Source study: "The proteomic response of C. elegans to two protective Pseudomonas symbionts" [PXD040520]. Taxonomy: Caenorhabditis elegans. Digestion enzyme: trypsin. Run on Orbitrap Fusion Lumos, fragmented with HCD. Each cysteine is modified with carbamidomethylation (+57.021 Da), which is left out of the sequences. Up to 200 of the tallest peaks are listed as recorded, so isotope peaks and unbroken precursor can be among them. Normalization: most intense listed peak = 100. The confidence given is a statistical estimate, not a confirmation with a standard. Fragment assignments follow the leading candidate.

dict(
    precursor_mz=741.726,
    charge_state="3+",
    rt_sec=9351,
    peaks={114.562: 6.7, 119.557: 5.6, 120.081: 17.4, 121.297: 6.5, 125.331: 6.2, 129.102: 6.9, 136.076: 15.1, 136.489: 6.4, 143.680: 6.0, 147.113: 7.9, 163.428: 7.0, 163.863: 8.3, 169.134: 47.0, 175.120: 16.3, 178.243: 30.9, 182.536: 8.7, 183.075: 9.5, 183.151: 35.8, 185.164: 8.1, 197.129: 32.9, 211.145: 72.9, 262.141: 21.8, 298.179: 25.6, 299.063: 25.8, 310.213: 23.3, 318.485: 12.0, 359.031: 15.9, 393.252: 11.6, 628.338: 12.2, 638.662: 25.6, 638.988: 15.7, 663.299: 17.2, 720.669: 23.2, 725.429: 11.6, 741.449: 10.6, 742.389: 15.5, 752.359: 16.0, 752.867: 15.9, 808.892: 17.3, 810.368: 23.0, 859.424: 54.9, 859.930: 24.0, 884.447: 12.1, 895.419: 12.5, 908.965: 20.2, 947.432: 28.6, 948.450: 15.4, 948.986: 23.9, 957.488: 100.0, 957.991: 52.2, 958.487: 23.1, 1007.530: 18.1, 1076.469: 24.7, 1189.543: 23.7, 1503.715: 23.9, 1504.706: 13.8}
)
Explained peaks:
| m/z | ion |
|---|---|
| 147.113 | y1 |
| 262.141 | y2 |
| 663.299 | y6 |
| 810.368 | y7 |
| 947.432 | y8 |
| 1076.469 | y9 |
| 1189.543 | y10 |
| 1503.715 | y13 |
| 752.359 | y13++ |
| 808.892 | y14++ |
| 859.424 | y15++ |
| 908.965 | y16++ |
| 957.488 | y17++ |
| 638.662 | y17+++ |
| 211.145 | b2 |
| 310.213 | b3 |
| 129.102 | y1-H2O |
| 948.986 | y17-NH3++ |
| 183.151 | a2 |
| 169.134 | int(PV-CO) |
| 197.129 | int(PV) |
| 298.179 | int(PVT) |
| 393.252 | int(PVPV) |
| 120.081 | F immonium |
| 752.867 | y13++ isotope |
| 859.930 | y15++ isotope |
| 957.991 | y17++ isotope |
| 958.487 | y17++ 2nd isotope |
| 1504.706 | y13 isotope |
Proposed peptide: LPVPVTISNLIEHFSAQDDK (99%)
Modified residues: none
Chemical formula: C100H159N25O32
Monoisotopic mass: 2222.1583 Da
Explained intensity: 71%
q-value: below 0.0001
Protein: Replication protein A C-terminal domain-containing protein (rpa-2, Q95Y97)
Residues: 39-58
Organism: Caenorhabditis elegans